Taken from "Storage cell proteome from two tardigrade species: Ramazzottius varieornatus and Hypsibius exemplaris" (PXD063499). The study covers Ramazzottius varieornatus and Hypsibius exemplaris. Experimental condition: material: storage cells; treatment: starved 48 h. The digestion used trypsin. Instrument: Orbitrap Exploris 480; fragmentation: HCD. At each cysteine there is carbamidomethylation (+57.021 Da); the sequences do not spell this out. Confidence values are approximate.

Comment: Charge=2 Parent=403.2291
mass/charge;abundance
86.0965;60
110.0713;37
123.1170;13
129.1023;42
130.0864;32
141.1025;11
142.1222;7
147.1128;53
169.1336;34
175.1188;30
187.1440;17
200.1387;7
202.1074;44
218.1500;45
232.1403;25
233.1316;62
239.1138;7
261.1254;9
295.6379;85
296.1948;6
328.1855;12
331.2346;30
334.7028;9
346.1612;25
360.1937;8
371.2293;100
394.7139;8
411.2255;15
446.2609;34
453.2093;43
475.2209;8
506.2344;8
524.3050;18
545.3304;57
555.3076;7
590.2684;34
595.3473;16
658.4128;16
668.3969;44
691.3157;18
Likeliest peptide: M(+15.99)LVDIAK
How sure: uncertain
Close rivals: M(+15.99)LVDLAK (uncertain)
Neutral mass: 804.444 Da
Fragment ions, taking the likeliest candidate: 147.1128 y1 +K | 218.1500 y2 +A | 331.2346 y3 +I | 446.2609 y4 +D | 545.3304 y5 +V | 658.4128 y6 +L | 261.1254 b2 +M(+15.99)L | 360.1937 b3 +V | 475.2209 b4 +D | 129.1023 y1-H2O | 130.0864 y1-NH3 | 200.1387 y2-H2O | 296.1948 b3-CH4SO | 411.2255 b4-CH4SO | 524.3050 b5-CH4SO | 595.3473 b6-CH4SO | 233.1316 a2 | 371.2293 precursor-CH4SO(2+) | 394.7139 precursor-NH3(2+) | 328.1855 LVD internal | 86.0965 imm L/I